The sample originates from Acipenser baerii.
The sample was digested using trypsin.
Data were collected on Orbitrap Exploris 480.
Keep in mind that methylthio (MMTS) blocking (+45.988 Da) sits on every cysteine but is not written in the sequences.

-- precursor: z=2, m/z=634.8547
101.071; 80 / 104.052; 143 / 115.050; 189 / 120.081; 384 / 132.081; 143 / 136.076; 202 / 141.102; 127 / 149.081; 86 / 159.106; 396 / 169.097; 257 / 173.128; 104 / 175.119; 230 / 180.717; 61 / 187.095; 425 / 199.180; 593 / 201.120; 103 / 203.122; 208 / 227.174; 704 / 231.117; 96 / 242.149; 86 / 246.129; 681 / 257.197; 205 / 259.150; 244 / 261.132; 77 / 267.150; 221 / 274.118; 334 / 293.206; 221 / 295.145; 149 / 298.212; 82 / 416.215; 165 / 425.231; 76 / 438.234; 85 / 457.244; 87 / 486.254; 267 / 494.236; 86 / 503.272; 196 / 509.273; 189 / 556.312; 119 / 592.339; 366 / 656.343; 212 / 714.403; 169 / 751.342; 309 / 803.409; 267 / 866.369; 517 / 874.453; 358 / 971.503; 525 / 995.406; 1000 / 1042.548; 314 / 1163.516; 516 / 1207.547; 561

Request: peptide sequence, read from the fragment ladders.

The neutral mass calculated from the precursor m/z 634.8547 and charge 2+ is 1267.695 Da.

Beginning at water plus a proton (19.018), read the y ions from the C-terminus:
y? 438.234: +419.216 = a gap, left open
y? 509.273: +71.039 = A
y? 656.343: +147.070 = F
y? 803.409: +147.066 = F
y? 874.453: +71.044 = A
y? 971.503: +97.050 = P
y? 1042.548: +71.045 = A
Delta (MH+ - last y): 226.15 = perhaps L/I + L/I

In the b series, reading runs from the N-terminus and begins at a proton (1.007):
b2 227.174: +226.167 = perhaps L/I + L/I
b3 298.212: +71.038 = A

That gives <gap 226.167>APAFFA<gap 419.216>; these steps do not settle the rest.

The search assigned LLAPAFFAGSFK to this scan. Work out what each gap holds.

- LL: calculated 226.168, observed 226.167
- GSFK: calculated 419.217, observed 419.216
The whole peptide comes to 1267.696 Da, against 1267.695 measured.

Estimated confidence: 99%
Peak labels:
120.08: F immonium
199.18: a2
227.17: b2
298.21: b3
438.23: y4
486.25: y9++
509.27: y5
656.34: y6
803.41: y7
874.45: y8
971.50: y9
1042.55: y10